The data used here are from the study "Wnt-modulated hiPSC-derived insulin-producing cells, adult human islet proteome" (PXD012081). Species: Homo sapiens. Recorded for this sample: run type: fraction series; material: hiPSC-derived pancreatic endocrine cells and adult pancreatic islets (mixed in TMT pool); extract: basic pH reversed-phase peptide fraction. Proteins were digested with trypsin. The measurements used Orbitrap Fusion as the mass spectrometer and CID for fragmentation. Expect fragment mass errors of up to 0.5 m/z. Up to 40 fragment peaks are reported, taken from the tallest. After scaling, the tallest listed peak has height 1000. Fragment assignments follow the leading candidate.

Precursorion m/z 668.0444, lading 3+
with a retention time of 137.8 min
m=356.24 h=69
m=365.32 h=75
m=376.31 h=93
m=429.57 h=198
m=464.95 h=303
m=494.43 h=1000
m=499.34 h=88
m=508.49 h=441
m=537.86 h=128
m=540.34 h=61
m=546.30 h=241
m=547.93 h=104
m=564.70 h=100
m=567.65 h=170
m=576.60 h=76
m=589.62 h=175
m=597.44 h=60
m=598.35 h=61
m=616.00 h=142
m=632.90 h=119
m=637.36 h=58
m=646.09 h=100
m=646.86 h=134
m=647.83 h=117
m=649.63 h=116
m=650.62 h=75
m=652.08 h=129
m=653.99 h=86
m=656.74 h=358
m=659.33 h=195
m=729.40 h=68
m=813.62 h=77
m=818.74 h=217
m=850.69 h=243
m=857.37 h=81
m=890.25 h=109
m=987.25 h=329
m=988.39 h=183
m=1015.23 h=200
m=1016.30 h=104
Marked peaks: 890.25 (y8), 987.25 (y9 +P), 494.43 (y9 2+), 537.86 (y10 2+ +S), 637.36 (y12 2+ +QA), 616.00 (b4), 729.40 (b5 +L), 857.37 (b6 +Q), 1015.23 (b8 +AS), 508.49 (b8 2+), 988.39 (y9 isotope), 1016.30 (b8 isotope)
Match: [+229.1629]-VEGTLQASPPGYLTALR, 90%
Modifications: a TMT 6/10/11-plex tag on the N-terminus | Chemical formula: C87[13C]4H149N22[15N]O27 | Error: +0.8 ppm | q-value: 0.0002 | Protein match: Ectonucleoside triphosphate diphosphohydrolase 6 (ENTPD6, O75354) | Organism: Homo sapiens | Observed mass: 2001.111 Da